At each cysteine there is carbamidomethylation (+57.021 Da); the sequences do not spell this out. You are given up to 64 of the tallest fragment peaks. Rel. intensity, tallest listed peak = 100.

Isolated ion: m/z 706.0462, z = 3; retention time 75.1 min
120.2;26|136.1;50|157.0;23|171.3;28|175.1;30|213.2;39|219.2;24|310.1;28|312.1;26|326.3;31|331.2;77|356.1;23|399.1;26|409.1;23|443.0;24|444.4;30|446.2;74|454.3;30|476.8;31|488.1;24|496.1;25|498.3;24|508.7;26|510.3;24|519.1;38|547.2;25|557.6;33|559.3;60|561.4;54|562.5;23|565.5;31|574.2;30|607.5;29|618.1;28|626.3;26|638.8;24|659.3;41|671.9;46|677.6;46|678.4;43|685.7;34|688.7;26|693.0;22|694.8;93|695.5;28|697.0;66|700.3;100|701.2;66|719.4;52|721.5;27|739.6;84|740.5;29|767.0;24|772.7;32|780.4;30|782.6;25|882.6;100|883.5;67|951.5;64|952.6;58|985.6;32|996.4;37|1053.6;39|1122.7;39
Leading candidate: KALAGGGALPDIGLYCLN[Deamidated]GVR
Probability: 0.98
PTMs: deamidation on N18; Calculated mass: 2115.1147 Da; Mass error: +1.0 ppm; Order taken from the database: K1-G6, G7-A8, P10-D11, I12-G13, G19-V20
Annotated peaks: 700.3 prec-H2O+++, 739.6 b9, 331.2 y3, 446.2 y4, 951.5 b11, 559.3 y5, 561.4 b13++, 719.4 y6, 136.1 Y immonium, 476.8 b11++, 175.1 y1, 740.5 b9 isotope, 618.1 b14++, 721.5 b9-H2O, 626.3 b8, 498.3 b6

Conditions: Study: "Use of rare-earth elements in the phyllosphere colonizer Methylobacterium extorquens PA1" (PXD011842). The sample comes from Methylorubrum extorquens PA1. Conditions of this sample: strain: PA1; material: bacterial cells; setting: in planta (Arabidopsis thaliana phyllosphere). Proteolysis: trypsin. MS instrument: Orbitrap Fusion | fragmentation: HCD. Fragment tolerance: 0.5 m/z.